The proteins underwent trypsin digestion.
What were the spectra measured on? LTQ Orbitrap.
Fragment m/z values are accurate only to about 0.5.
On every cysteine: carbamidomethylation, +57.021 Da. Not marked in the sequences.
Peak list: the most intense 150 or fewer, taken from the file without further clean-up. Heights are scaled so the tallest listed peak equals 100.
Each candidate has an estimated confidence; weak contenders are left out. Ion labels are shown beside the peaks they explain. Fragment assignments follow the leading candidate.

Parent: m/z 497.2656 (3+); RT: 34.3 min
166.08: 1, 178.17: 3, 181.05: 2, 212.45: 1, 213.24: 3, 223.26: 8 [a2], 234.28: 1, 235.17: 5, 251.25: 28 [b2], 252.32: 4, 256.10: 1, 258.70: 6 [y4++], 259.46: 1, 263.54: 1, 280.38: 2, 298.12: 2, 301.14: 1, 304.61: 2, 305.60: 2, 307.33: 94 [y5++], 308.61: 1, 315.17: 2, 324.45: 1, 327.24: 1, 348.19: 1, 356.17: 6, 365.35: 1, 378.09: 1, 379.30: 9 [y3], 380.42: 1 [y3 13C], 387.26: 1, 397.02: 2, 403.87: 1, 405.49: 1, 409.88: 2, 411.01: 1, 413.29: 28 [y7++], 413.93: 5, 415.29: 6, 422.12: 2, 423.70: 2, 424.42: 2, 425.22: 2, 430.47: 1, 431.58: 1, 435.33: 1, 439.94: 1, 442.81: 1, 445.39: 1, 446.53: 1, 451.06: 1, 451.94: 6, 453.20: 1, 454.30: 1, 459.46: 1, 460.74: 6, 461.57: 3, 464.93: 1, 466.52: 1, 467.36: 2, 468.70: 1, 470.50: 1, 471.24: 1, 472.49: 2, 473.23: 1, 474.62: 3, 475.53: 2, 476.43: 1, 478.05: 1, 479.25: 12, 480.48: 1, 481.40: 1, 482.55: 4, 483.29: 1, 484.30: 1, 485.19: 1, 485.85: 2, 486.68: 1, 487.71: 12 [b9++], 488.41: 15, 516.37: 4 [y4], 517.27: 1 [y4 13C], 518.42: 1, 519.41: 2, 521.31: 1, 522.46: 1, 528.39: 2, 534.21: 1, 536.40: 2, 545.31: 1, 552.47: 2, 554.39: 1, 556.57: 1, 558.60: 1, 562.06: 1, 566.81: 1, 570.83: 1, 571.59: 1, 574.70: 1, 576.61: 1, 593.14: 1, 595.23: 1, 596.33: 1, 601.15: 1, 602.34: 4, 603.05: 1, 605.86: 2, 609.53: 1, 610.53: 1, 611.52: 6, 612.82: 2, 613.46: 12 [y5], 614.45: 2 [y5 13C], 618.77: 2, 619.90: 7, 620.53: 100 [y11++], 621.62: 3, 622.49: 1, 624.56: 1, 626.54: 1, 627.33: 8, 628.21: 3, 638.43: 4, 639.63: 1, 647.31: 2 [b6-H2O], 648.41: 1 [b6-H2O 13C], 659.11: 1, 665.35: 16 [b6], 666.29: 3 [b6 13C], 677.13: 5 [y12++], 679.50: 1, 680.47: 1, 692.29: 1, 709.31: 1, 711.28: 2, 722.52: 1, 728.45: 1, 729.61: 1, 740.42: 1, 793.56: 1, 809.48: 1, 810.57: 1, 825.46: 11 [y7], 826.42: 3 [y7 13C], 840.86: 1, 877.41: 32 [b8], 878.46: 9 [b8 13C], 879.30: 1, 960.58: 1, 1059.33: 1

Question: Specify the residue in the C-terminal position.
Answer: Arginine [R].

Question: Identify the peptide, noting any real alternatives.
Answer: HLPSTEPDPHVVR[Label:13C(6)] (99%)